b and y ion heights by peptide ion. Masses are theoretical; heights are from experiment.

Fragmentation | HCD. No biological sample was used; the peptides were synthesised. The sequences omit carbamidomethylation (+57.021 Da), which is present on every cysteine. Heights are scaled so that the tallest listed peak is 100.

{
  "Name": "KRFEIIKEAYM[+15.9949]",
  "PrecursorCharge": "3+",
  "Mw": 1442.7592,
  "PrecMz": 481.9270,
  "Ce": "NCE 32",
  "msms": [[166.053, 100.0, "y1"], [281.161, 5.0, "b4 2+"], [285.203, 3.5, "b2"], [329.117, 14.7, "y2"], [337.703, 10.1, "b5 2+"], [394.245, 4.2, "b6 2+"], [400.154, 1.6, "y3"], [458.292, 6.9, "b7 2+"], [522.814, 15.0, "b8 2+"], [558.332, 31.2, "b9 2+"], [561.314, 31.7, "b4"], [639.864, 28.6, "b10 2+"], [657.291, 13.5, "y5"], [674.398, 39.7, "b5"], [770.375, 7.3, "y6"], [787.482, 36.5, "b6"], [883.459, 2.0, "y7"], [915.577, 7.5, "b7"], [1044.620, 2.9, "b8"], [1115.657, 2.2, "b9"]]
}

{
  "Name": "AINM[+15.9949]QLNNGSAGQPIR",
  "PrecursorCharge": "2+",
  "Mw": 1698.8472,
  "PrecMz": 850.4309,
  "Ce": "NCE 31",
  "msms": [[175.119, 18.1, "y1"], [299.171, 20.7, "b3"], [385.256, 87.8, "y3"], [446.207, 12.8, "b4"], [570.336, 22.4, "y5"], [574.265, 28.8, "b5"], [641.373, 21.6, "y6"], [687.349, 10.5, "b6"], [728.405, 20.3, "y7"], [785.426, 44.6, "y8"], [899.469, 34.2, "y9"], [1013.512, 100.0, "y10"], [1126.596, 68.6, "y11"], [1254.655, 34.1, "y12"]]
}

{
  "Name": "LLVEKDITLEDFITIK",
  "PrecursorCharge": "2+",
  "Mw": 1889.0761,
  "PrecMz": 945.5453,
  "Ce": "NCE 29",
  "msms": [[147.113, 26.7, "y1"], [227.175, 100.0, "b2"], [260.197, 29.4, "y2"], [326.244, 39.1, "b3"], [361.245, 52.4, "y3"], [455.286, 24.6, "b4"], [474.329, 15.6, "y4"], [583.381, 11.5, "b5"], [621.397, 25.9, "y5"], [635.350, 23.7, "b11 2+"], [698.408, 50.8, "b6"], [708.885, 11.5, "b12 2+"], [718.406, 43.3, "y12 2+"], [736.424, 21.6, "y6"], [782.927, 38.5, "y13 2+"], [811.492, 37.2, "b7"], [815.951, 12.2, "b14 2+"], [832.461, 56.2, "y14 2+"], [865.467, 33.9, "y7"], [889.003, 15.1, "y15 2+"], [912.540, 14.9, "b8"], [978.551, 31.9, "y8"], [1025.624, 16.8, "b9"], [1079.598, 87.5, "y9"], [1154.667, 10.4, "b10"], [1192.682, 40.6, "y10"], [1269.694, 30.4, "b11"], [1307.709, 90.5, "y11"], [1416.762, 13.4, "b12"], [1435.804, 36.2, "y12"], [1529.846, 10.2, "b13"], [1564.847, 27.0, "y13"], [1630.894, 6.2, "b14"], [1663.915, 11.5, "y14"]]
}

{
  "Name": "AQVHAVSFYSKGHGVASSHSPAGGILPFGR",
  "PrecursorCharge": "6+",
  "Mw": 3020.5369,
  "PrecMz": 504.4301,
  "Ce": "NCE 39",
  "msms": [[175.119, 22.0, "y1"], [200.103, 23.1, "b2"], [232.140, 11.9, "y2"], [238.634, 34.8, "y4 2+"], [299.171, 3.5, "b3"], [347.188, 1.2, "b7 2+"], [379.209, 38.0, "y3"], [436.230, 11.1, "b4"], [476.262, 100.0, "y4"], [507.267, 13.3, "b5"], [589.346, 2.8, "y5"], [606.336, 8.0, "b6"], [650.990, 3.7, "b19 3+"], [680.001, 7.0, "b20 3+"], [693.368, 5.5, "b7"], [706.857, 1.7, "b13 2+"], [735.368, 2.4, "b14 2+"], [784.902, 2.0, "b15 2+"], [840.436, 2.6, "b8"], [849.435, 1.7, "b26 3+"], [907.453, 3.1, "b18 2+"]]
}

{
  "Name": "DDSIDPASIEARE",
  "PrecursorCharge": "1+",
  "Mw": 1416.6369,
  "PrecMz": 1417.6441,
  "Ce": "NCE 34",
  "msms": [[231.061, 0.2, "b2"], [304.162, 0.9, "y2"], [318.093, 0.5, "b3"], [375.199, 9.0, "y3"], [431.177, 0.4, "b4"], [504.241, 0.8, "y4"], [546.204, 0.8, "b5"], [617.325, 0.7, "y5"], [704.357, 0.8, "y6"], [714.294, 0.8, "b7"], [775.394, 0.2, "y7"], [801.326, 0.8, "b8"], [872.447, 100.0, "y8"], [914.410, 0.5, "b9"], [987.474, 0.6, "y9"], [1043.453, 0.2, "b10"], [1100.558, 0.2, "y10"], [1187.590, 9.4, "y11"], [1270.591, 0.9, "b12"], [1302.617, 3.6, "y12"]]
}

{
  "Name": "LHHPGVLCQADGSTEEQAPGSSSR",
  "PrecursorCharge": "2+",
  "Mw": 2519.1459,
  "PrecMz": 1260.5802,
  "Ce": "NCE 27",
  "msms": [[251.150, 18.5, "b2"], [388.209, 79.5, "b3"], [590.289, 24.5, "y6"], [641.352, 7.6, "b6"], [661.326, 8.0, "y7"], [754.436, 6.1, "b7"], [789.385, 8.0, "y8"], [918.428, 5.5, "y9"], [1018.453, 5.0, "y20 2+"], [1066.979, 50.5, "y21 2+"], [1135.509, 100.0, "y22 2+"], [1204.038, 5.9, "y23 2+"], [1228.589, 28.2, "b11"], [1292.571, 44.2, "y13"], [1766.725, 7.6, "y17"]]
}

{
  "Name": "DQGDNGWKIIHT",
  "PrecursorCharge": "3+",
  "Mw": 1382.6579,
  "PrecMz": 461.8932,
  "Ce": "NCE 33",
  "msms": [[120.066, 50.5, "y1"], [129.066, 14.1, "y2 2+"], [242.150, 2.8, "y4 2+"], [244.093, 44.6, "b2"], [257.124, 100.0, "y2"], [301.114, 3.1, "b3"], [306.197, 18.8, "y5 2+"], [370.208, 39.1, "y3"], [399.237, 6.2, "y6 2+"], [427.748, 21.6, "y7 2+"], [483.293, 42.3, "y4"], [484.769, 39.7, "y8 2+"], [530.184, 8.5, "b5"], [542.283, 20.0, "y9 2+"], [570.793, 78.5, "y10 2+"], [611.388, 31.1, "y5"], [797.467, 6.9, "y6"], [854.488, 9.3, "y7"]]
}

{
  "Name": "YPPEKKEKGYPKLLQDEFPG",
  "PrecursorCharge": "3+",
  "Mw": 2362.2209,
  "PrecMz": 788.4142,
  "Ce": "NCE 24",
  "msms": [[173.092, 87.4, "y2"], [261.123, 7.7, "b2"], [320.160, 8.1, "y3"], [610.819, 1.8, "b10 2+"], [836.477, 2.6, "b14 2+"], [900.506, 2.1, "b15 2+"], [958.020, 4.5, "b16 2+"], [1022.541, 16.7, "b17 2+"], [1052.060, 8.4, "y18 2+"], [1096.075, 100.0, "b18 2+"]]
}

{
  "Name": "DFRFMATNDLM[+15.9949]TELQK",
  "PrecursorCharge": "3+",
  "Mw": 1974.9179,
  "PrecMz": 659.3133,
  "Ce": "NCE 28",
  "msms": [[147.113, 81.9, "y1"], [263.103, 9.3, "b2"], [275.171, 20.0, "y2"], [383.194, 9.4, "y6 2+"], [388.255, 23.8, "y3"], [435.202, 7.9, "b7 2+"], [439.736, 12.7, "y7 2+"], [517.298, 18.6, "y4"], [549.737, 46.5, "b9 2+"], [618.346, 75.9, "y5"], [697.313, 39.0, "b5"], [765.381, 100.0, "y6"], [768.350, 52.2, "b6"], [869.397, 35.0, "b7"], [878.465, 22.9, "y7"], [993.492, 20.8, "y8"], [1098.467, 57.7, "b9"], [1211.551, 10.6, "b10"]]
}

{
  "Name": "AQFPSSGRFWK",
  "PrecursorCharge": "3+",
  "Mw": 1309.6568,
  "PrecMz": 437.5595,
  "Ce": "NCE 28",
  "msms": [[147.113, 5.3, "y1"], [200.103, 30.6, "b2"], [333.192, 1.5, "y2"], [347.171, 2.3, "b3"], [390.711, 1.1, "y6 2+"], [434.227, 8.0, "y7 2+"], [480.261, 0.8, "y3"], [482.754, 100.0, "y8 2+"], [556.288, 42.0, "y9 2+"], [693.383, 3.2, "y5"], [780.415, 11.4, "y6"], [867.447, 33.5, "y7"], [964.500, 9.5, "y8"]]
}

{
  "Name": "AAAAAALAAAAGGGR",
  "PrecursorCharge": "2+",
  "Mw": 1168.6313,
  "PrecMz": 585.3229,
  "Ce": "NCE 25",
  "msms": [[143.081, 19.4, "b2"], [175.119, 14.0, "y1"], [214.119, 28.0, "b3"], [285.156, 33.0, "b4"], [346.183, 25.8, "y4"], [356.193, 43.9, "b5"], [417.220, 26.5, "y5"], [427.230, 34.7, "b6"], [488.258, 34.9, "y6"], [540.314, 51.9, "b7"], [559.295, 71.7, "y7"], [611.351, 33.0, "b8"], [630.332, 100.0, "y8"], [682.388, 24.2, "b9"], [743.416, 66.4, "y9"], [814.453, 56.5, "y10"], [885.490, 31.1, "y11"]]
}